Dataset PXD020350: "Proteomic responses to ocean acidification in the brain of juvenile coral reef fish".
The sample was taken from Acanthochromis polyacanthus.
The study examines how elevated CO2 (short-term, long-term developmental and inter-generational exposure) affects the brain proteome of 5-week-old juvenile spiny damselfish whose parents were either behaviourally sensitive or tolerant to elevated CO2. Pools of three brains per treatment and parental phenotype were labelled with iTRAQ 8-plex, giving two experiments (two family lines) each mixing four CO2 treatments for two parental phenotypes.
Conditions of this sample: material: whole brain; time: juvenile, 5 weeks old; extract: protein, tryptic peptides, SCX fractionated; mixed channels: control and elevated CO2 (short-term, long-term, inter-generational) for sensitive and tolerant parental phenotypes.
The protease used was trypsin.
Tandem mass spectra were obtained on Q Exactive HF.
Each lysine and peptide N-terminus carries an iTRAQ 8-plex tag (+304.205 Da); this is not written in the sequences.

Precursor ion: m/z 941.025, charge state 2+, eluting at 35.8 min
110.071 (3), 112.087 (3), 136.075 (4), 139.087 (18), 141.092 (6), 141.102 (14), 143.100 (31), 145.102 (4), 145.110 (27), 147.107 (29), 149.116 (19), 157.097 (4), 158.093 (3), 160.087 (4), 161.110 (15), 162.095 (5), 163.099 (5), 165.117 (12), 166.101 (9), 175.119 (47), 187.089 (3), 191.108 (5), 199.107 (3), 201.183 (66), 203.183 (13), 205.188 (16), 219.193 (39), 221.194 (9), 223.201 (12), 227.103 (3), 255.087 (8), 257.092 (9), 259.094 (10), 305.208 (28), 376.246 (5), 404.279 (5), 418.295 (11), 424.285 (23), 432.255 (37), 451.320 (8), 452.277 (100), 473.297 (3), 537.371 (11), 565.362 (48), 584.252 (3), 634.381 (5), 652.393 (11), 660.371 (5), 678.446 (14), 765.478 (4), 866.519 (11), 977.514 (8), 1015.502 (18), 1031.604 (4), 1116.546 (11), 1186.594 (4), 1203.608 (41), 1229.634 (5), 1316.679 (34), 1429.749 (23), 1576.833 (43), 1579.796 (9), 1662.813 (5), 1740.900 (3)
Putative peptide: FISITPEELDSVAR
P(correct): 90%
PTMs: only the fixed ones
Theoretical neutral mass: 1880.0198 Da
Explained intensity: 40%
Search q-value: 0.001
Source protein: DDRGK domain-containing protein 1 (A0A3Q1FQD5)
Organism: Acanthochromis polyacanthus
Measured neutral mass: 1880.035 Da
Stretches of unproven order: P6-E8, L9-D10, S11-A13
Fragment matches: 112.09 immonium R-NH3, 158.09 y1-NH3, 175.12 y1, 424.29 a1, 432.26 y4, 452.28 b1, 537.37 a2, 565.36 b2, 584.25 int. PEELD, 634.38 b3-H2O, 652.39 b3, 660.37 y6, 765.48 b4, 866.52 b5, 1015.50 y9, 1116.55 y10, 1229.63 y11, 1316.68 y12, 1429.75 y13